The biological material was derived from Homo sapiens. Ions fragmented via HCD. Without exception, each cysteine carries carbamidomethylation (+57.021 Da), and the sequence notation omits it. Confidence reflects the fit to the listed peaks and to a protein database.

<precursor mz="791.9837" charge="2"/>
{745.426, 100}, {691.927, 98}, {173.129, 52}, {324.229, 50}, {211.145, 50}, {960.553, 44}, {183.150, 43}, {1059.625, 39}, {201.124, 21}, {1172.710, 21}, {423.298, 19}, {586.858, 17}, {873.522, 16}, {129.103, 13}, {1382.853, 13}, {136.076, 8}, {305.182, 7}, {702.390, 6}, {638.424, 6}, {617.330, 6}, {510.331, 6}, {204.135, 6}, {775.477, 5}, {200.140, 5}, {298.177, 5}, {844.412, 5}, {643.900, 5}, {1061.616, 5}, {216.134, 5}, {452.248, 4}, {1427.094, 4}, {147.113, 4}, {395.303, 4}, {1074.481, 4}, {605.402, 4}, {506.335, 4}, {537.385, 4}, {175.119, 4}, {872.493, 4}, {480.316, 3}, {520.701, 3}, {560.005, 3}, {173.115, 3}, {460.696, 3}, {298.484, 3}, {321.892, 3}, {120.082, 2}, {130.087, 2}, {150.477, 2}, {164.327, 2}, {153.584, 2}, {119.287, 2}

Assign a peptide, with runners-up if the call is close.
TVPILVSKPPVFTGK
Estimated confidence: 0.99

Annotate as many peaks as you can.
120.082 imm. F; 129.103 y1-H2O+; 130.087 y1-NH3+; 147.113 y1+; 173.129 a2+; 183.150 internal PI-CO; 201.124 b2+; 204.135 y2+; 211.145 internal PI; 216.134 internal SK; 298.177 b3+; 305.182 y3+; 324.229 internal PIL; 423.298 internal VPIL; 452.248 y4+; 506.335 b5-H2O+; 510.331 internal PILVS; 586.858 y11++; 605.402 b6-H2O+; 638.424 internal PILVSK; 691.927 y13++; 745.426 y7+; 873.522 y8+; 960.553 y9+; 1059.625 y10+; 1172.710 y11+; 1382.853 y13+

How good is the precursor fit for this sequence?
Referenced to the computed m/z of 791.9820, the error is +2.2 ppm.

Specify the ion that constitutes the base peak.
m/z 745.426 represents y7+, namely the last 7 residues (PPVFTGK), charge 1+.